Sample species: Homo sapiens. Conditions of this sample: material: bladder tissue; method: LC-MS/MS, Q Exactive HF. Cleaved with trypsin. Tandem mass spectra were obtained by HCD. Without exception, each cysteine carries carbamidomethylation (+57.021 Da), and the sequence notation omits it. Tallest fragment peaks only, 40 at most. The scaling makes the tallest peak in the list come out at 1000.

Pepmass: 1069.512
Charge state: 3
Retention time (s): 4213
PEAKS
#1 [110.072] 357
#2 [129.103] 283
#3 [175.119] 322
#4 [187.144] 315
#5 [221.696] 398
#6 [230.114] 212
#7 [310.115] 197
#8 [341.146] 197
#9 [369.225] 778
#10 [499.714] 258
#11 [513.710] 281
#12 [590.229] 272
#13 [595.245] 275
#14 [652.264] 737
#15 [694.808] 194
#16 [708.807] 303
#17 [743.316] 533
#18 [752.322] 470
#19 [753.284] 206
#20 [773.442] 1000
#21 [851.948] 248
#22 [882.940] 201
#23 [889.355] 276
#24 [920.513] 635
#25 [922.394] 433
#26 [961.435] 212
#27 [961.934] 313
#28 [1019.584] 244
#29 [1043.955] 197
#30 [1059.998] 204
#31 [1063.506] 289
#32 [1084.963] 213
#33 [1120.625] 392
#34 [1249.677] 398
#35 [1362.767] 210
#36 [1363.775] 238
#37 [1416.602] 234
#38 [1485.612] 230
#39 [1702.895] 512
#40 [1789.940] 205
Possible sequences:
1) HGDQHEGQHYNISPQDLETVFPHGLPPR isolated at M+1: very likely, 90%
Molecular formula: C141H205N43O44
Cleavages seen: 15 of 27
Protein match: Small ribosomal subunit protein mS29 (DAP3, P51398)
Protein positions: 59-86
Protein's organism: Homo sapiens
Measured neutral mass: 3205.514 Da (M+1 peak)
Ion assignments: 773.44 -> y7+ | 369.23 -> y3+ | 652.26 -> b11++ | 920.51 -> y8+ | 743.32 -> b13-H2O++ | 1702.90 -> y15+ | 752.32 -> b13++ | 922.39 -> b16++ | 1249.68 -> y11+ | 1120.63 -> y10+ | 110.07 -> imm(H) | 175.12 -> y1+ | 708.81 -> b12++ | 1063.51 -> parent-NH3+++ | 513.71 -> b9++ | 889.36 -> b8+ | 595.25 -> b10++ | 851.95 -> y15++ | 1019.58 -> y9+ | 1363.78 -> y12+ iso1 | 1416.60 -> b12+ | 1362.77 -> y12+ | 1789.94 -> y16+ | 310.12 -> b3+ | 341.15 -> PQD internal